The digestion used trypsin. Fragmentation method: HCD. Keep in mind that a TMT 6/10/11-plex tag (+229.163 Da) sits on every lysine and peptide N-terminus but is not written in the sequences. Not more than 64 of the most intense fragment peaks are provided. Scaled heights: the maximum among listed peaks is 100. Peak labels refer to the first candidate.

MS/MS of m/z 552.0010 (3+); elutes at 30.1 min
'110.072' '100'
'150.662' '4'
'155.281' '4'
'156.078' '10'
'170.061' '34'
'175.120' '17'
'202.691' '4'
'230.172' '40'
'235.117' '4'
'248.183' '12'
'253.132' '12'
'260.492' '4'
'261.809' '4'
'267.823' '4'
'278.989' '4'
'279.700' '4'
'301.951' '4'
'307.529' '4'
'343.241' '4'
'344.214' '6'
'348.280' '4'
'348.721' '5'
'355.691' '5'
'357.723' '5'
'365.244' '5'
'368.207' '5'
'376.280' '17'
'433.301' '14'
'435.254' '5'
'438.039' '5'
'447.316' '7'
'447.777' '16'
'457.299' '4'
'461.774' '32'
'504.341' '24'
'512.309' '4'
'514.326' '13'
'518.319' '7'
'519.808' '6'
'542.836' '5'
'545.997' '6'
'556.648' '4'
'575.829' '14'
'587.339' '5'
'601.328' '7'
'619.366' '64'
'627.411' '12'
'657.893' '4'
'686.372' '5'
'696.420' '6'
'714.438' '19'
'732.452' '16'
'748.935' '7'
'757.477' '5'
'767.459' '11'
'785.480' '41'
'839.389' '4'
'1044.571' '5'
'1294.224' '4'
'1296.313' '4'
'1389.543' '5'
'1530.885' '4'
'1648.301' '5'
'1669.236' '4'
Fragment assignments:
H immonium	110.072
whole tag	230.172
b1	344.214
y5-H2O++	357.723
y1	376.280
y2	433.301
y6++	435.254
b2	457.299
b7++	461.774
y3	504.341
b3	514.326
b8++	518.319
prec-H2O+++	545.997
b9++	575.829
y4	619.366
b4	627.411
b5-H2O	696.420
b5	714.438
y5	732.452
b6-H2O	767.459
b6	785.480
Suggested sequence: NIGISAHIDAGK
Confidence: 99%
Modifications: only the fixed ones | Elemental formula: C67[13C]8H126N18[15N]2O21 | Error: +11.8 ppm | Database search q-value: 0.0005 | Neutral mass: 1652.981 Da | Residues the ladder does not order: none